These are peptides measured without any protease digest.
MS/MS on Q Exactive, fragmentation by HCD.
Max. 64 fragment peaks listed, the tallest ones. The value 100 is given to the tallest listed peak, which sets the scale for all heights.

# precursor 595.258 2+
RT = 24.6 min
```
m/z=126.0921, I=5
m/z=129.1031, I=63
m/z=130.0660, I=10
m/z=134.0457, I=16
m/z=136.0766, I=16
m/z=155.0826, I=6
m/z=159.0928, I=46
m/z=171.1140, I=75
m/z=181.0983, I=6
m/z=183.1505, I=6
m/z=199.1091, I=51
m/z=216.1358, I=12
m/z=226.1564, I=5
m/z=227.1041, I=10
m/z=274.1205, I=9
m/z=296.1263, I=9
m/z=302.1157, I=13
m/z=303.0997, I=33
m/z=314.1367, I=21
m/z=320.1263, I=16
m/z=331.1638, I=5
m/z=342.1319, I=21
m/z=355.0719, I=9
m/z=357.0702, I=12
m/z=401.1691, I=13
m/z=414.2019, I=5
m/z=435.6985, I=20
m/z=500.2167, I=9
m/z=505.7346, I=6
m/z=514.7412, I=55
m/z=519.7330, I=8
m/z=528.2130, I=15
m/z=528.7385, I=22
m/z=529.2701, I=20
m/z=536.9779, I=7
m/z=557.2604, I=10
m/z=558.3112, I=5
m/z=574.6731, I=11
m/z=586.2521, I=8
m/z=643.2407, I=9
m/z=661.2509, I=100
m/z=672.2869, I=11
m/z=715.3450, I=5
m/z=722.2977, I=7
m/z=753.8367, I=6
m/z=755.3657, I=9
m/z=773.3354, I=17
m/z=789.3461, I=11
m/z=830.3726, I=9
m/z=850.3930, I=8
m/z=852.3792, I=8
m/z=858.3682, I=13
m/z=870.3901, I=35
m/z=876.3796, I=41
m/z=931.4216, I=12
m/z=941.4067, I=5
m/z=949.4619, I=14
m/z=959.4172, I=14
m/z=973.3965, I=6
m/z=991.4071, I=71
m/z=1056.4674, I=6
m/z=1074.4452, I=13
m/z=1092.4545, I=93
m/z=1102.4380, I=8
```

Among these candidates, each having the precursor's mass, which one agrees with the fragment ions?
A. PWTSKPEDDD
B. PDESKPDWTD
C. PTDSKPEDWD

Option: C; peptide: PTDSKPEDWD. How many b and y ions match? 4 for A, 6 for B and 16 for C.

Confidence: 0.99
Interpreted peaks: 661.2509 is y5 | 1092.4545 is y9 | 171.1140 is a2 | 991.4071 is y8 | 199.1091 is b2 | 159.0928 is W immonium | 876.3796 is y7 | 870.3901 is b8 | 528.7385 is b9^2 | 314.1367 is b3 | 342.1319 is PED internal | 529.2701 is b5 | 435.6985 is b8^2 | 134.0457 is y1 | 320.1263 is y2 | 528.2130 is PEDW internal | 858.3682 is y7-18 | 1074.4452 is y9-18 | 401.1691 is b4 | 302.1157 is y2-18 | 216.1358 is SK internal | 789.3461 is y6 | 227.1041 is PE internal | 296.1263 is b3-18 | 643.2407 is y5-18 | 755.3657 is b7 | 586.2521 is precursor-18^2 | 519.7330 is b9-18^2 | 852.3792 is b8-18 | 1056.4674 is b9 | 973.3965 is y8-18 | 181.0983 is b2-18 | 331.1638 is DSK internal | 226.1564 is KP internal